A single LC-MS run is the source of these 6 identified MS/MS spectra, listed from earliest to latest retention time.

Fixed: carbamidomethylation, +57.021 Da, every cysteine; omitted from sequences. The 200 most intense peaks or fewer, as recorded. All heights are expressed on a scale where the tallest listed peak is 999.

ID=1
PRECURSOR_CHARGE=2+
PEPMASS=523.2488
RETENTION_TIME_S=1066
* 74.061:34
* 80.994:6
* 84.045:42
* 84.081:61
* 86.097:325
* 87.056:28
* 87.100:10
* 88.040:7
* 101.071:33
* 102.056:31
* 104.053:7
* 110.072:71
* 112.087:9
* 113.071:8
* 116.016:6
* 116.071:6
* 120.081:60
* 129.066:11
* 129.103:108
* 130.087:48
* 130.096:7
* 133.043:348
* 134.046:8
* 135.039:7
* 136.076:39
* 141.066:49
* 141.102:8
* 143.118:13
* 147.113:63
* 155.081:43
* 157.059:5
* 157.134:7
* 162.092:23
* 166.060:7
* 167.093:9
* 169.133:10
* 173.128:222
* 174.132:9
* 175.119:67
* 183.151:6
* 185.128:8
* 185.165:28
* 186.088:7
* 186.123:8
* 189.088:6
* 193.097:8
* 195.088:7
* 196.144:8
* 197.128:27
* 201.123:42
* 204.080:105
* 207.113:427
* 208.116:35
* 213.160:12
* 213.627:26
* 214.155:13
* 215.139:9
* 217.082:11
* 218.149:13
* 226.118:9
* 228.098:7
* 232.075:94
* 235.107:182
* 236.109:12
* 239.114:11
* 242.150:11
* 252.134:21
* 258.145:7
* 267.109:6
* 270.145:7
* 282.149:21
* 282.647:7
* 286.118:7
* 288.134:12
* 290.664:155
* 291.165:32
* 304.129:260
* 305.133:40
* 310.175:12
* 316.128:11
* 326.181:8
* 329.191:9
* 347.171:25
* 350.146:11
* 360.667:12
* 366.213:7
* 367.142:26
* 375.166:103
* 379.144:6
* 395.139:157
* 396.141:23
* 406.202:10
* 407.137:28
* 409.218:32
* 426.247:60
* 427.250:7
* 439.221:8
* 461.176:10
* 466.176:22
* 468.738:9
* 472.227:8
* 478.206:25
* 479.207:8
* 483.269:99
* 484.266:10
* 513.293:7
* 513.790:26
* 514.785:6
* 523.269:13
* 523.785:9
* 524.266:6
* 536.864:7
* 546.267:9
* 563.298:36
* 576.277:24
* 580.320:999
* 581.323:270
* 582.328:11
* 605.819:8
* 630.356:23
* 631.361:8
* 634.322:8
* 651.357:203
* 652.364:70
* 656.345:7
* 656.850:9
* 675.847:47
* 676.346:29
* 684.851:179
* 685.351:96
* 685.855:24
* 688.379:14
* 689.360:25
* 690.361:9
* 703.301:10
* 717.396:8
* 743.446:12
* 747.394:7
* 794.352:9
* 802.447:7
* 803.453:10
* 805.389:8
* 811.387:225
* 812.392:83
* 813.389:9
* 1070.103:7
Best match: SFCAPGPPGR
Probability: 0.99
Mods: only the fixed ones | Elemental formula: C45H68N14O13S | Theoretical neutral mass: 1044.4811 Da | Mass error: +1.9 ppm | Order not shown by the fragments: S1-F2, P8-G9
Ions assigned: 580.320 is y6, 207.113 is a2, 133.043 is imm(C(cam)), 581.323 is y6 M+1, 811.387 is y8, 651.357 is y7, 235.107 is b2, 395.139 is b3, 290.664 is y6^2, 204.080 is internal CA-28, 483.269 is y5, 232.075 is internal CA, 812.392 is y8 M+1, 652.364 is y7 M+1, 175.119 is y1, 120.081 is imm(F), 426.247 is y4, 155.081 is internal PG, 563.298 is y6-17, 208.116 is a2 M+1, 291.165 is y6^2 M+1, 409.218 is y4-17, 367.142 is a3, 396.141 is b3 M+1, 466.176 is b4, 282.149 is y6-17^2, 252.134 is internal PGP, 236.109 is b2 M+1, 582.328 is y6 M+2, 406.202 is y8^2, 813.389 is y8 M+2, 226.118 is internal APG, 329.191 is y3, 112.087 is imm(R-17), 134.046 is imm(C(cam)) M+1, 326.181 is y7^2, 427.250 is y4 M+1, 379.144 is internal FCA

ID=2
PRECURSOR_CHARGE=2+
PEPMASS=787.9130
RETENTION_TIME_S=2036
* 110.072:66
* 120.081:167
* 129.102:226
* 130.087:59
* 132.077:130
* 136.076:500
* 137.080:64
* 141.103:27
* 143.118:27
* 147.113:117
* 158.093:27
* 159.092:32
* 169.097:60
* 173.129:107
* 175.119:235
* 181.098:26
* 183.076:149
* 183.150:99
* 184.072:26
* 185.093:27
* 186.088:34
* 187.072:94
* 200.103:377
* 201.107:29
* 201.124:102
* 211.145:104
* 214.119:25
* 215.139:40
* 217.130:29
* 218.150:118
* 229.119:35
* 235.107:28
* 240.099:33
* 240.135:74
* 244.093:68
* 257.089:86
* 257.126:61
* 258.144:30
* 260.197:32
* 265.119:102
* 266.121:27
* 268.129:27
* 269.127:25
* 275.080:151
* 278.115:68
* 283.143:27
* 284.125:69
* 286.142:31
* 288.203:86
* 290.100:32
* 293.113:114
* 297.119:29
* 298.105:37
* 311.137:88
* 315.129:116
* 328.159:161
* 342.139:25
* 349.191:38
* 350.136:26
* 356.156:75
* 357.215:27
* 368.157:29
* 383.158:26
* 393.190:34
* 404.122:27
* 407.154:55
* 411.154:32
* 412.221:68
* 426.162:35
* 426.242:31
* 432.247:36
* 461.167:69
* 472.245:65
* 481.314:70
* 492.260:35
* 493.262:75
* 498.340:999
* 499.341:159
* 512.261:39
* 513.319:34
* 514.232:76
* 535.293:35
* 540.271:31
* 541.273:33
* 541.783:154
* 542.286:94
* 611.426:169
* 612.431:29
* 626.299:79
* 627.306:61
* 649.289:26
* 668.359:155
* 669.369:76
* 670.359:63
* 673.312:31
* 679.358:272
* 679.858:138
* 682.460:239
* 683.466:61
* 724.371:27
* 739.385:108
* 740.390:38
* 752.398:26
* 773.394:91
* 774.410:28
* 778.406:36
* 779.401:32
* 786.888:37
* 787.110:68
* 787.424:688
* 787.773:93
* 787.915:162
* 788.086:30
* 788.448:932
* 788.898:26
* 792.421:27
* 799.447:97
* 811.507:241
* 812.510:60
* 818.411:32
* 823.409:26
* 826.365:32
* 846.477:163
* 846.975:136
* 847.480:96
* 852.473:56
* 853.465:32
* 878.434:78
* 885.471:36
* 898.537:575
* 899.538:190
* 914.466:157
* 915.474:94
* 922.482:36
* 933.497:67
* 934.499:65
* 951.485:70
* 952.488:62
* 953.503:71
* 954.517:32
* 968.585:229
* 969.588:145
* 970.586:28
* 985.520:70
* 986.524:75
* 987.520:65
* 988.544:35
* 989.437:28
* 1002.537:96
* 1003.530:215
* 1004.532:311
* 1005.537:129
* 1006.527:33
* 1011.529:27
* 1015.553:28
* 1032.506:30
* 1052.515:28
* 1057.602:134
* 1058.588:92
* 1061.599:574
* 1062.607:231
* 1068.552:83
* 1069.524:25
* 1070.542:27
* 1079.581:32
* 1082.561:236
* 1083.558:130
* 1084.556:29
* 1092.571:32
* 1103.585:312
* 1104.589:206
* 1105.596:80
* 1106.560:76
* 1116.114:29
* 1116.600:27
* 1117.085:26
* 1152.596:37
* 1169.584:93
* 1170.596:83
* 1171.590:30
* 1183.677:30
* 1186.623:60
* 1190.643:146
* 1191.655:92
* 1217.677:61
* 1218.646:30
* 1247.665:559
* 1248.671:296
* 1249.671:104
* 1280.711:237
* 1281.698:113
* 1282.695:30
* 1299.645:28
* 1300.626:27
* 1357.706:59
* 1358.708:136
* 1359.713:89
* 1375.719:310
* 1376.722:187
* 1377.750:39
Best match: AQQGEYSEAIPILR
Probability: 0.99
Mods: none | Elemental formula: C69H111N19O23 | Theoretical neutral mass: 1573.8100 Da | Mass error: +0.9 ppm | Order not shown by the fragments: P11-I12
Ions assigned: 498.340 is y4, 898.537 is y8, 1061.599 is y9, 1247.665 is y11, 136.076 is imm(Y), 200.103 is b2, 1375.719 is y12, 1248.671 is y11 M+1, 679.358 is y12-18^2, 811.507 is y7, 682.460 is y6, 175.119 is y1, 1062.607 is y9 M+1, 899.538 is y8 M+1, 1376.722 is y12 M+1, 611.426 is y5, 787.915 is prec^2, 328.159 is b3, 499.341 is y4 M+1, 183.076 is b2-17, 1190.643 is y10, 679.858 is y12-18^2 M+1, 1358.708 is y12-17, 315.129 is internal QGE, 293.113 is internal EY, 211.145 is internal IP, 1249.671 is y11 M+2, 265.119 is internal EY-28, 183.150 is internal IP-28, 187.072 is internal GE, 1191.655 is y10 M+1, 1359.713 is y12-17 M+1, 311.137 is b3-17, 288.203 is y2, 481.314 is y4-17, 137.080 is imm(Y) M+1, 257.126 is internal QQ, 683.466 is y6 M+1, 812.510 is y7 M+1, 1357.706 is y12-18, 186.088 is internal QG, 368.157 is b4-17, 297.119 is internal QGE-18, 612.431 is y5 M+1, 201.107 is b2 M+1, 266.121 is internal EY-28 M+1, 158.093 is y1-17, 350.136 is internal GEY, 752.398 is y13^2

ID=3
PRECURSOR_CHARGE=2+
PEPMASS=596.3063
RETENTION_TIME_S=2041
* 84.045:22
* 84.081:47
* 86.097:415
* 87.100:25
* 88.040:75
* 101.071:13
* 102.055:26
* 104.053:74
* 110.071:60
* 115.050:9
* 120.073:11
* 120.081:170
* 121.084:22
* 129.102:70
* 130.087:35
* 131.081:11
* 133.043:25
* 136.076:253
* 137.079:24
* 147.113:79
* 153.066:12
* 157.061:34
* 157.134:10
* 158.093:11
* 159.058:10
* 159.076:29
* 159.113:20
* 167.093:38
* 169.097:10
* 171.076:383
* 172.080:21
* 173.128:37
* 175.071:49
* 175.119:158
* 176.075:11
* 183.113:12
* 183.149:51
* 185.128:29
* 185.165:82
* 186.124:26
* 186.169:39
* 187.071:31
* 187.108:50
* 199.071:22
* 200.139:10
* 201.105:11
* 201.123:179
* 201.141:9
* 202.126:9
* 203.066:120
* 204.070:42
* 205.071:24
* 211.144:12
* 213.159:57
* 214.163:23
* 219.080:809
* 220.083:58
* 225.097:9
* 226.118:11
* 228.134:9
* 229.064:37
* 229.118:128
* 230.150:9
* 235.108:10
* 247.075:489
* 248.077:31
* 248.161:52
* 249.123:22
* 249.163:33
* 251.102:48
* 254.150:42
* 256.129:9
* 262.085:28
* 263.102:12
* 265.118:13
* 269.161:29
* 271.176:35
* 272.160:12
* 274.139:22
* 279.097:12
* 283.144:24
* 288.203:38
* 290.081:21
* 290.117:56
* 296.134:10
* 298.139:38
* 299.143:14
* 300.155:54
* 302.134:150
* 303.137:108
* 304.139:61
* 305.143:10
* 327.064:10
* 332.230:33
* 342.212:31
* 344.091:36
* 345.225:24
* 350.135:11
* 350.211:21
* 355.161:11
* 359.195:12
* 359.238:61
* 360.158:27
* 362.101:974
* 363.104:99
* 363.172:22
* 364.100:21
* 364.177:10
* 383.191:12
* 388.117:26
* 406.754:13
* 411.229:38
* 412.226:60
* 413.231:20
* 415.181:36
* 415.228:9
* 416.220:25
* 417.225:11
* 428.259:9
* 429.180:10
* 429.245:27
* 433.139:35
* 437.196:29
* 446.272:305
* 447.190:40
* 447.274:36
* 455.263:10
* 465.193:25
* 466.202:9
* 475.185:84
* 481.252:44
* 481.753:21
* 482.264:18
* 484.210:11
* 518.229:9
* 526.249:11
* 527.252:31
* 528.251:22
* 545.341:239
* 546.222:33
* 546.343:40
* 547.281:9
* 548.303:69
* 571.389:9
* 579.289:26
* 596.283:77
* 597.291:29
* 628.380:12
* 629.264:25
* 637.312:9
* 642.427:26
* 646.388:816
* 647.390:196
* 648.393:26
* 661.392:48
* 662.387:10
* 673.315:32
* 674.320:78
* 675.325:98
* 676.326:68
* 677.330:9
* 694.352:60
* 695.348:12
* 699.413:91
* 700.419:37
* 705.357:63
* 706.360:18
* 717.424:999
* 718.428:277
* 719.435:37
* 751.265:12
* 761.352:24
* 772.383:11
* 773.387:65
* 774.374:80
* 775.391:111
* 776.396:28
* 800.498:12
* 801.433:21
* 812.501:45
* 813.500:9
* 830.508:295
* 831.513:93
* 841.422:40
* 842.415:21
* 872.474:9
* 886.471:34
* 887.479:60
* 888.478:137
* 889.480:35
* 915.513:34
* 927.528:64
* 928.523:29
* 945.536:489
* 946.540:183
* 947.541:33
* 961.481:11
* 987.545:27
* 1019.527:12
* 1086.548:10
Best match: DMDLATVSALR
Probability: 0.99
Mods: none | Elemental formula: C49H86N14O18S | Theoretical neutral mass: 1190.5965 Da | Mass error: +1.3 ppm | Order not shown by the fragments: D1-M2
Ions assigned: 717.424 is y7, 362.101 is b3, 646.388 is y6, 219.080 is a2, 247.075 is b2, 945.536 is y9, 86.097 is imm(L/I), 446.272 is y4, 830.508 is y8, 718.428 is y7 M+1, 545.341 is y5, 647.390 is y6 M+1, 946.540 is y9 M+1, 201.123 is internal TV, 175.119 is y1, 229.118 is internal DL, 363.104 is b3 M+1, 831.513 is y8 M+1, 699.413 is y7-18, 475.185 is b4, 88.040 is a1, 104.053 is imm(M), 927.528 is y9-18, 359.238 is y3, 220.083 is a2 M+1, 300.155 is internal DLA, 187.108 is internal VS, 812.501 is y8-18, 254.150 is internal ATV-18, 447.190 is a4, 546.343 is y5 M+1, 288.203 is y2, 719.435 is y7 M+2, 229.064 is b2-18, 173.128 is internal TV-28, 700.419 is y7-18 M+1, 447.274 is y4 M+1, 344.091 is b3-18, 271.176 is y2-17, 947.541 is y9 M+2, 546.222 is b5, 248.077 is b2 M+1, 342.212 is y3-17, 185.128 is internal LA, 159.076 is internal SA, 360.158 is internal MDL, 429.245 is y4-17, 648.393 is y6 M+2, 87.100 is imm(L/I) M+1, 629.264 is b6-18, 350.211 is y7-18^2, 159.113 is internal VS-28, 406.754 is y8-18^2, 628.380 is y6-18, 359.195 is internal ATVS, 183.113 is internal TV-18, 272.160 is internal ATV, 158.093 is y1-17, 131.081 is internal SA-28, 157.134 is internal LA-28, 169.097 is internal VS-18, 202.126 is internal TV M+1, 428.259 is y4-18, 813.500 is y8-18 M+1, 518.229 is a5

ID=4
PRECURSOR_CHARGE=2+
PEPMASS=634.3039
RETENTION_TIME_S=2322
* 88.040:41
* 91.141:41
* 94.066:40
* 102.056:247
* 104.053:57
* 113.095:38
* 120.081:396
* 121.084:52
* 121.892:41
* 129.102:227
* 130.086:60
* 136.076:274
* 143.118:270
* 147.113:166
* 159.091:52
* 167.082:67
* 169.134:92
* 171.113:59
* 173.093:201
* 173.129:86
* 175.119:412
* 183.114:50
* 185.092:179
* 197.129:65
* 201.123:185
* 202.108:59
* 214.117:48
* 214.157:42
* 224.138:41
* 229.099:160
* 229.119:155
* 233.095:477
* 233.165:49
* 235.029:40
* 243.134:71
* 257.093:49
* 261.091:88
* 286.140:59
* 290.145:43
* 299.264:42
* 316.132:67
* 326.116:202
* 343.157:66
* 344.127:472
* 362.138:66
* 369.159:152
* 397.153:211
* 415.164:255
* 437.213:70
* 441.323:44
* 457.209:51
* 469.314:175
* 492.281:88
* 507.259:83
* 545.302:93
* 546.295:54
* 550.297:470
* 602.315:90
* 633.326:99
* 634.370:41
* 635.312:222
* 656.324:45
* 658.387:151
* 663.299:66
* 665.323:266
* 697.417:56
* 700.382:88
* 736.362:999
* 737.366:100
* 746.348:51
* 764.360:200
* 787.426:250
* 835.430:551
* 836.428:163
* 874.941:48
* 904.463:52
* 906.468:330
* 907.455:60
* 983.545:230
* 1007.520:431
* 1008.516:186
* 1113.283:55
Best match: EMTAVADIFDR
Probability: 0.99
Mods: none | Elemental formula: C54H86N14O19S | Theoretical neutral mass: 1266.5914 Da | Mass error: +1.4 ppm | Order not shown by the fragments: E1-M2
Ions assigned: 736.362 is y6, 835.430 is y7, 233.095 is a2, 344.127 is b3-18, 550.297 is y4, 1007.520 is y9, 175.119 is y1, 120.081 is imm(F), 906.468 is y8, 143.118 is internal AV-28, 665.323 is y5, 415.164 is b4-18, 102.056 is a1, 173.093 is internal TA, 1008.516 is y9 M+1, 201.123 is internal DI-28, 836.428 is y7 M+1, 229.119 is internal DI, 737.366 is y6 M+1, 261.091 is b2, 437.213 is y3, 362.138 is b3, 286.140 is internal VAD, 171.113 is internal AV, 104.053 is imm(M), 121.084 is imm(F) M+1, 290.145 is y2, 88.040 is imm(D)

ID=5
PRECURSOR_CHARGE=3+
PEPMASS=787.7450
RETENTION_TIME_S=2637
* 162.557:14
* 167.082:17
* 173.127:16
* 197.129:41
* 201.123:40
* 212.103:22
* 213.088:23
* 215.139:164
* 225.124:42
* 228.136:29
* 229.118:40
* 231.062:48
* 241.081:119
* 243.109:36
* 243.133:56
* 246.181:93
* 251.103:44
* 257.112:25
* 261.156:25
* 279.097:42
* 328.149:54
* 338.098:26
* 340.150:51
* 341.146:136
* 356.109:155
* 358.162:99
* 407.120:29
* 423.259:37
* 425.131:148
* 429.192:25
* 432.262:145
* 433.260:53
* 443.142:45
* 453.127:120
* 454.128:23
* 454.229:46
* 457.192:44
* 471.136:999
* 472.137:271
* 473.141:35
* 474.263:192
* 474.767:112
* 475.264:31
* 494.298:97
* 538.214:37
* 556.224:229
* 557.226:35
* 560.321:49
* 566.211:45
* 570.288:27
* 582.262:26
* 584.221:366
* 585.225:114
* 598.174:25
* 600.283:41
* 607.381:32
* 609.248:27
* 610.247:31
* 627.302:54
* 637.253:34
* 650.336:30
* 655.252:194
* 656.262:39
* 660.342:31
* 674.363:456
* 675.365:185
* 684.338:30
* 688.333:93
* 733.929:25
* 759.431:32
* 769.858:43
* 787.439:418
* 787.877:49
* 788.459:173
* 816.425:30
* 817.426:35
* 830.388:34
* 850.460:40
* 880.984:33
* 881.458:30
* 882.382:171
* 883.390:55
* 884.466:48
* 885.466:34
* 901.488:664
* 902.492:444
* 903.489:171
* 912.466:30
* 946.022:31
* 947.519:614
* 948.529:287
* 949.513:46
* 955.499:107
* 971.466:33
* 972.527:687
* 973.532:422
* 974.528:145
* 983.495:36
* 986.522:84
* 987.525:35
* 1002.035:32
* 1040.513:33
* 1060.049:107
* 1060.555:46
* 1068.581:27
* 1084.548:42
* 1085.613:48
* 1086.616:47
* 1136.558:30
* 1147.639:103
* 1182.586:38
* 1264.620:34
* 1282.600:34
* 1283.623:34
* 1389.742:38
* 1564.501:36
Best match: ELDLEENKLESLPNEIAYLK via the M+1 peak
Probability: 0.90
Mods: none | Elemental formula: C105H170N24O37 | Theoretical neutral mass: 2359.2159 Da | Order not shown by the fragments: E1-L2, L4-E5, E6-N7, S11-L12, N14-E15, Y18-K20
Ions assigned: 947.519 is y8, 948.529 is y8 M+1, 474.263 is y8^2, 215.139 is a2, 341.146 is internal PNE, 474.767 is y8^2 M+1, 1147.639 is y10, 358.162 is b3, 494.298 is y4, 688.333 is internal PNEIAY, 243.133 is b2, 340.150 is b3-18, 454.229 is internal LPNE, 225.124 is b2-18, 1084.548 is b9, 600.283 is b5, 850.460 is y7, 1389.742 is y12, 423.259 is y3, 1282.600 is b11-18, 880.984 is y15^2, 971.466 is b8, 759.431 is y13^2, 1002.035 is y17^2, 607.381 is y5

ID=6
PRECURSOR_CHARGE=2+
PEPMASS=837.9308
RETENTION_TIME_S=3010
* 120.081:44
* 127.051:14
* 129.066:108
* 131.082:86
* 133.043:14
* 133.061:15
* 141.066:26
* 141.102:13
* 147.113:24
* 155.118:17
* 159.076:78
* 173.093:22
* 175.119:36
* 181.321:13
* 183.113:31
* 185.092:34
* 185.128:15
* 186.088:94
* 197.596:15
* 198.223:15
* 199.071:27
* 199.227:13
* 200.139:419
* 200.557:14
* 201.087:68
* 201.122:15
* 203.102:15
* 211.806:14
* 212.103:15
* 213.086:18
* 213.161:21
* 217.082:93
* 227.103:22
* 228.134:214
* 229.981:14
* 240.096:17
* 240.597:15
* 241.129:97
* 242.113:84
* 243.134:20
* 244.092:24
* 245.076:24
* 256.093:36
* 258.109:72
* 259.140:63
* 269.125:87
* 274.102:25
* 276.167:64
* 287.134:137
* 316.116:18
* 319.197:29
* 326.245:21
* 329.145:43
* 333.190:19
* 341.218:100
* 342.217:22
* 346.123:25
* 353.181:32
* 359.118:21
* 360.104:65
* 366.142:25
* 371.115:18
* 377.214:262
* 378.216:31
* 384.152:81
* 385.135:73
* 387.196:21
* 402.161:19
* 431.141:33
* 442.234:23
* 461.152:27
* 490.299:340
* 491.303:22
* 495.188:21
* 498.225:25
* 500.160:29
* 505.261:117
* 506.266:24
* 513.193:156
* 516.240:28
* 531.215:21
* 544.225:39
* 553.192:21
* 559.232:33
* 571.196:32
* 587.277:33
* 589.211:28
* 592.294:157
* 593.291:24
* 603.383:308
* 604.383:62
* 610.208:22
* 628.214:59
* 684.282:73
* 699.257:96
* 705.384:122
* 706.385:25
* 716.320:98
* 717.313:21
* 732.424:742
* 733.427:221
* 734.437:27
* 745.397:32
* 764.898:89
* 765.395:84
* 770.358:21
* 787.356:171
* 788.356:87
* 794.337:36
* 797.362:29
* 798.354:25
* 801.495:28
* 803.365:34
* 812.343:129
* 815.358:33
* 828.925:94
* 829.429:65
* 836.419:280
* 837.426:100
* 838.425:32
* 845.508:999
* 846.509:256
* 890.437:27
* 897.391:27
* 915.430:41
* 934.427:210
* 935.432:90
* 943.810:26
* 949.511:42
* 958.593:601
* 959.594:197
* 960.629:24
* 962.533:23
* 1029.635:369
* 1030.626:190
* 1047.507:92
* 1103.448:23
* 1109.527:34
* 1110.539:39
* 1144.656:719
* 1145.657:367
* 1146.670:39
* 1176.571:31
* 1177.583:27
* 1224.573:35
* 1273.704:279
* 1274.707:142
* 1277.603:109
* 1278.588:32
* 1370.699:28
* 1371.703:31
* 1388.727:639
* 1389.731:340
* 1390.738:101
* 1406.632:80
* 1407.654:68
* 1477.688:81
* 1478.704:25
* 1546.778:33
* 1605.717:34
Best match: GAGTN[+0.9840]EDALIEILTTR
Probability: 0.99
Mods: deamidation on N5 | Elemental formula: C70H119N19O28 | Theoretical neutral mass: 1673.8472 Da | Mass error: -0.1 ppm | Order not shown by the fragments: G1-A2
Ions assigned: 845.508 is y7, 732.424 is y6, 1144.656 is y10, 1388.727 is y12, 958.593 is y8, 1029.635 is y9, 1145.657 is y10 M+1, 490.299 is y4, 1389.731 is y12 M+1, 603.383 is y5, 1273.704 is y11, 377.214 is y3, 846.509 is y7 M+1, 733.427 is y6 M+1, 959.594 is y8 M+1, 513.193 is b6-18, 1274.707 is y11 M+1, 287.134 is b4, 812.343 is b9-18, 129.066 is b2, 1390.738 is y12 M+2, 699.257 is b8-18, 828.925 is prec-18^2, 186.088 is b3, 217.082 is internal TN[+0.9840], 764.898 is y14-18^2, 269.125 is b4-18, 131.082 is internal GT-28, 765.395 is y14-18^2 M+1, 384.152 is b5-18, 159.076 is internal GT, 385.135 is b5-17, 360.104 is internal N[+0.9840]ED, 829.429 is prec-18^2 M+1, 276.167 is y2, 259.140 is y2-17, 604.383 is y5 M+1, 1146.670 is y10 M+2, 256.093 is internal GTN[+0.9840]-18, 175.119 is y1, 185.092 is internal TT-18, 431.141 is internal N[+0.9840]EDA, 745.397 is y13^2, 1371.703 is y12-17, 378.216 is y3 M+1, 734.437 is y6 M+2, 199.071 is internal TN[+0.9840]-18, 461.152 is internal TN[+0.9840]ED, 141.066 is internal GT-18, 274.102 is internal GTN[+0.9840], 346.123 is internal TN[+0.9840]E, 245.076 is internal N[+0.9840]E, 491.303 is y4 M+1, 243.134 is internal IE, 402.161 is b5, 316.116 is internal EDA, 185.128 is internal AL, 203.102 is internal TT

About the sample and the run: The sample comes from Homo sapiens. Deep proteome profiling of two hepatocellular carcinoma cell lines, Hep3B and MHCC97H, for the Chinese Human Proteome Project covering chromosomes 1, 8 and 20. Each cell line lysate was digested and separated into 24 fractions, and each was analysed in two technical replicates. Experimental condition: run type: fraction series; strain: Hep3B; material: cells; health: hepatocellular carcinoma; method: Q Exactive, data-dependent LC-MS/MS; fraction: fraction 3. Tandem mass spectra were obtained by HCD.